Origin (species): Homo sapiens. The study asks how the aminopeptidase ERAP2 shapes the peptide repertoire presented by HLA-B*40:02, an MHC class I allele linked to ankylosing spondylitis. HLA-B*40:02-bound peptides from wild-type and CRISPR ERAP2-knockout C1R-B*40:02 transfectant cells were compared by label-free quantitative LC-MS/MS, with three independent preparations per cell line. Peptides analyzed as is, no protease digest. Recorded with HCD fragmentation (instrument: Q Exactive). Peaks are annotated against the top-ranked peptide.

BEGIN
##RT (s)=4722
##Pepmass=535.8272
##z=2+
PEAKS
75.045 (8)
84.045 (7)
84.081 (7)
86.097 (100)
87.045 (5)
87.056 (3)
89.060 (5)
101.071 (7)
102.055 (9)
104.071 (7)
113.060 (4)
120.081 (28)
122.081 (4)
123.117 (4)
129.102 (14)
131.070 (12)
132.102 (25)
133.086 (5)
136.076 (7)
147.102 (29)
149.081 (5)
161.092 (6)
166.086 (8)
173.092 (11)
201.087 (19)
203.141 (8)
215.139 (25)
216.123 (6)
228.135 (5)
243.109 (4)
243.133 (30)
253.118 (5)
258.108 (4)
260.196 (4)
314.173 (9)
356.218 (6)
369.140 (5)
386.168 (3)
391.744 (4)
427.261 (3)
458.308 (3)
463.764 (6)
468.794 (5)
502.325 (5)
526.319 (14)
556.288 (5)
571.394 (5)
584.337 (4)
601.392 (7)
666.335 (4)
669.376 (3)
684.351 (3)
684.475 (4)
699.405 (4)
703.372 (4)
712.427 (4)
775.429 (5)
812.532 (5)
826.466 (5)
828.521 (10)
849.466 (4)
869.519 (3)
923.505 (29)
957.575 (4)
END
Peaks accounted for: 132.102 [y1+], 260.196 [y2+], 502.325 [y4+], 601.392 [y5+], 828.521 [y7+], 957.575 [y8+], 243.133 [b2+], 356.218 [b3+], 215.139 [a2+], 84.045 [E-H2O immonium], 84.081 [K-NH3 immonium], 86.097 [L/I immonium], 87.056 [N immonium], 102.055 [E immonium]
Top hit: LEINVLEKI
Assignment confidence: about even
Alternative assignments: IEQVVEIKL - less likely
Another sequence also explains some of the peaks.
Measured neutral mass: 1069.640 Da